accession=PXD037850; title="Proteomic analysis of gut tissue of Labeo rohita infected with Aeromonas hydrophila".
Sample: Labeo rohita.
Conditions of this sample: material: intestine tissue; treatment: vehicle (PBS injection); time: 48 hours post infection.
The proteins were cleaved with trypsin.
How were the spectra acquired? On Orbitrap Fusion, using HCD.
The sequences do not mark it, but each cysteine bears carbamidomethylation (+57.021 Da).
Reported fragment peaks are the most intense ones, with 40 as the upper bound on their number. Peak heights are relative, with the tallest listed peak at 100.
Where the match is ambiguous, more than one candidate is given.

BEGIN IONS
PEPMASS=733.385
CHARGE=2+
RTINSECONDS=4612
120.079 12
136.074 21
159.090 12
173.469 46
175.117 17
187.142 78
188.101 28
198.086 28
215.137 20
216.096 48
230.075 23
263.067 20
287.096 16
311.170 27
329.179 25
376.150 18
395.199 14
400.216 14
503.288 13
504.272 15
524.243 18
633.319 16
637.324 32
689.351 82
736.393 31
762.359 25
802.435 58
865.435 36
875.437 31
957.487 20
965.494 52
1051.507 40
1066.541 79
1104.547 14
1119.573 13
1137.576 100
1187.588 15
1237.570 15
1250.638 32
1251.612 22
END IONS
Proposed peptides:
1) NTIATYLGELQSR 99%
Modified residues: none
Share of listed intensity explained: 59%
Observed mass: 1464.755 Da
Fragment matches:
1137.576: y10
689.351: y6
1066.541: y9
187.142: int. TI-CO
802.435: y7
965.494: y8
216.096: b2
188.101: a2
198.086: b2-H2O
311.170: b3-H2O
329.179: b3
136.074: imm. Y
215.137: int. TI
175.117: y1
1187.588: b11-NH3
400.216: b4
1119.573: y10-H2O
503.288: y4
Further peaks fit a co-eluting peptide: DNGEWEVIEGYR, 2+, precursor 733.83. Ions: b2 230.075, b3 287.096, y3 395.199, y4 524.243, y5 637.324, y6 736.393, y7 865.435, y8 1051.507, y10 1237.570